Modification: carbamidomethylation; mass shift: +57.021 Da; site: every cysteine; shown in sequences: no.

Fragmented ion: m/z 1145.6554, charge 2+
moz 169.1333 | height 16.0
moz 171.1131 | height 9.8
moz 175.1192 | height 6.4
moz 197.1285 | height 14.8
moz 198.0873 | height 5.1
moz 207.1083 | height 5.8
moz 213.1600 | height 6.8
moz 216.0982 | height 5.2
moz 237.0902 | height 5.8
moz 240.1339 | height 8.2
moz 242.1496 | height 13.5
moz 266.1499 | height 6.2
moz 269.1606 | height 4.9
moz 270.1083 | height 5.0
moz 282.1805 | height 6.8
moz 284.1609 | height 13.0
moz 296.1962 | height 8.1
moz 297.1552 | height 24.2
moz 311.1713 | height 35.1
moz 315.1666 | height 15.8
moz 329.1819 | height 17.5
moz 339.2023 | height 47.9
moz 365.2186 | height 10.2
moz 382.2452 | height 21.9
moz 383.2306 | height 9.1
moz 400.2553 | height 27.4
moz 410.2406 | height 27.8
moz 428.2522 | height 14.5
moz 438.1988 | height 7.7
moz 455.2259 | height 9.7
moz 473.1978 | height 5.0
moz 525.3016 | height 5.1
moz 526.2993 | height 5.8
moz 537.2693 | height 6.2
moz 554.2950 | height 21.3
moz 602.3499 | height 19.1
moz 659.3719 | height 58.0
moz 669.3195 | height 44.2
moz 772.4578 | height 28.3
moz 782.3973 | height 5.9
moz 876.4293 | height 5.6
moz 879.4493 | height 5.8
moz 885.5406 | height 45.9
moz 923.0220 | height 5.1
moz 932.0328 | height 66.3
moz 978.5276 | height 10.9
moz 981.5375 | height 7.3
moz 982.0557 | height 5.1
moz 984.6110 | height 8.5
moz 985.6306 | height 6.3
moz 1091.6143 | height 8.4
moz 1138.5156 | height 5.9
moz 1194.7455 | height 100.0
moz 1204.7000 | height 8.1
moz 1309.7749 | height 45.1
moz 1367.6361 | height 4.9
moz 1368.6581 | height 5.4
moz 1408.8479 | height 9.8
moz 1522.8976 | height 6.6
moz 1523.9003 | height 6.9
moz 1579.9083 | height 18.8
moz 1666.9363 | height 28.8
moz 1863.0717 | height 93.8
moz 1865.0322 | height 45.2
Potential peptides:
- LGASVPVSGNVDPLVLLGPTSGIK - 0.99
Modifications: none
Monoisotopic mass: 2289.2944 Da
Error: +0.8 ppm
Matched intensity: 71%
Backbone bonds with an ion: 16 of 23
Protein: Uroporphyrinogen decarboxylase, chloroplast (UROD1, D7FQS7)
Location: 321-344
Fragment ions:
mz,ion
169.1333,internal VP-CO
171.1131,b(2)
197.1285,internal VP
198.0873,internal GAS-H2O
213.1600,internal LV
216.0982,internal GAS
242.1496,b(3)
266.1499,internal SVP-H2O
284.1609,internal SVP
296.1962,internal VPV
311.1713,b(4)-H2O
315.1666,internal GASV
329.1819,b(4)
383.2306,internal SVPV
400.2553,a(5)
410.2406,b(5)-H2O
428.2522,b(5)
455.2259,internal PVSGN
525.3016,b(6)
554.2950,internal PVSGNV
602.3499,y(6)
659.3719,y(7)
772.4578,y(8)
885.5406,y(9)
923.0220,y(19)-H2O++
932.0328,y(19)++
981.5375,b(11)
984.6110,y(10)
1194.7455,y(12)
1309.7749,y(13)
1408.8479,y(14)
1522.8976,y(15)
1523.9003,y(15) isotope
1579.9083,y(16)
1666.9363,y(17)
1863.0717,y(19)

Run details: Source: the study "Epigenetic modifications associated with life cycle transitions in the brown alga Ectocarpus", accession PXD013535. Source organism: Ectocarpus siliculosus. The peptides result from digestion with trypsin. Acquisition: HCD on Q Exactive HF-X.